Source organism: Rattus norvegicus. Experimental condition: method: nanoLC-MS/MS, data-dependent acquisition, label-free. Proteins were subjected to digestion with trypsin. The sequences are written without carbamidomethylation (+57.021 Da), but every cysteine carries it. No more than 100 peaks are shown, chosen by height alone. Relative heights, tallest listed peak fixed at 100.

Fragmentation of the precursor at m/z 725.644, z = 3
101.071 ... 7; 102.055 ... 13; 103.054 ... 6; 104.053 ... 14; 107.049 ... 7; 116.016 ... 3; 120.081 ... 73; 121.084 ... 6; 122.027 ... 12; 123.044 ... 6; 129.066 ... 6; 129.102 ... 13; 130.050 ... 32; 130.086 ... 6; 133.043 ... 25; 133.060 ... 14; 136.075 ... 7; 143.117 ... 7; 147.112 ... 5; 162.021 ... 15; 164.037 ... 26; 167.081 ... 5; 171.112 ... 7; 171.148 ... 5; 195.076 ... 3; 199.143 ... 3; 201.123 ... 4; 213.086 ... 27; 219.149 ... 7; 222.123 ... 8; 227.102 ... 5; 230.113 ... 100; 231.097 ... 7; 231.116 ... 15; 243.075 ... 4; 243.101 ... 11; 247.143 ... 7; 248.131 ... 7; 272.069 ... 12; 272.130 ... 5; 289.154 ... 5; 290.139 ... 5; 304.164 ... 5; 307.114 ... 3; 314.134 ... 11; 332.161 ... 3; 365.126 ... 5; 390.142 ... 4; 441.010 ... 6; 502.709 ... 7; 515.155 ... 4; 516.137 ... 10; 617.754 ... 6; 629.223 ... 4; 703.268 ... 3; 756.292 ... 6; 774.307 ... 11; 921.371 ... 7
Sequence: QCEDLGAFTETMVVFGCPN
Confidence in the match: good, 90%
Modified residues: only the fixed ones
Theoretical neutral mass: 2173.9119 Da
Backbone bonds with an ion: 6 of 18
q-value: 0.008
Neutral mass: 2173.910 Da
Annotation: 133.060 y1, 230.113 y2, 390.142 y3, 703.268 b6, 774.307 b7, 921.371 b8, 213.086 y2-NH3, 272.069 b2-NH3, 515.155 b4-H2O, 516.137 b4-NH3, 629.223 b5-NH3, 756.292 b7-H2O, 101.071 a1, 129.066 int. GA, 143.117 int. LG-CO, 171.112 int. LG, 171.148 int. VV-CO, 199.143 int. VV, 219.149 int. VF-CO, 231.097 int. TE, 231.116 int. MV, 247.143 int. VF, 304.164 int. VFG, 332.161 int. TMV, 365.126 int. FGC, 102.055 immonium E, 104.053 immonium M, 120.081 immonium F, 133.043 immonium C(cam), 121.084 immonium F isotope